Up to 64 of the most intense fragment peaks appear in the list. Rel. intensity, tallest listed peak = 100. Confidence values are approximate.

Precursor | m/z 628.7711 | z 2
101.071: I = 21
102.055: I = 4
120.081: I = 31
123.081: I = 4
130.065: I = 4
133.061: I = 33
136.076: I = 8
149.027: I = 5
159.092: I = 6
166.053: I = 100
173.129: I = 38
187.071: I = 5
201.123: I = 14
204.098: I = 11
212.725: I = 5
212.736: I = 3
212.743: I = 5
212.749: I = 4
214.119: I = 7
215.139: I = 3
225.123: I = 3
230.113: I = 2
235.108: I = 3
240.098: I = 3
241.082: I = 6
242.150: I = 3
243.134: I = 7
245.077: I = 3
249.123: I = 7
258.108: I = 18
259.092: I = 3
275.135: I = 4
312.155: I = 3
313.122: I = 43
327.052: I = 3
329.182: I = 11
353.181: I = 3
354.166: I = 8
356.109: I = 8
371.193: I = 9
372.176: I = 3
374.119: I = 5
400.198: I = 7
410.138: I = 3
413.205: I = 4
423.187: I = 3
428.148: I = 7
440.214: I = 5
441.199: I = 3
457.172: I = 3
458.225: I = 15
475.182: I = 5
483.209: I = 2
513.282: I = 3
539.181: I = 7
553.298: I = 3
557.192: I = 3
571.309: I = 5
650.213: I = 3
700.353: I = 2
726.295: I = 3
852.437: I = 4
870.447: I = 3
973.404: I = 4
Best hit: SLQELEEDFM[+15.9949]
Probability: 99%
Next best: none
Formula: C53H81N11O22S
Monoisotopic mass: 1255.5278 Da
Matched intensity: 73%
Bond coverage: 8 of 9
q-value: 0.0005
Precursor neutral mass: 1255.528 Da
Residues the ladder does not order: S1-L2
Marked peaks: y(1) (166.053) | y(2) (313.122) | y(3) (428.148) | y(4) (557.192) | b(2) (201.123) | b(3) (329.182) | b(4) (458.225) | b(5) (571.309) | b(6) (700.353) | y(2)-CH4SO (249.123) | y(3)-H2O (410.138) | y(4)-H2O (539.181) | b(3)-NH3 (312.155) | b(4)-H2O (440.214) | b(4)-NH3 (441.199) | b(5)-H2O (553.298) | a(2) (173.129) | internal EL-CO (215.139) | internal EL-H2O (225.123) | internal QE-CO (230.113) | internal QE-H2O (240.098) | internal EE-H2O (241.082) | internal LQ (242.150) | internal EL (243.134) | internal ED (245.077) | internal QE (258.108) | internal EE (259.092) | internal LQE-H2O (353.181) | internal ELE-H2O (354.166) | internal EED-H2O (356.109) | internal LQE (371.193) | internal ELE (372.176) | internal EED (374.119) | imm. Q (101.071) | imm. E (102.055) | imm. F (120.081)

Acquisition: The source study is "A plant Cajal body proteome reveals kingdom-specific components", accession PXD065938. Derived from Nicotiana benthamiana. Experimental condition: material: leaf; extract: streptavidin-enriched biotinylated proteins; treatment: biotin labelling; method: Q Exactive HF, top7; pooled peak list. Digested with trypsin. Fragment m/z values are singly charged equivalents where a charge could be assigned, and as recorded otherwise.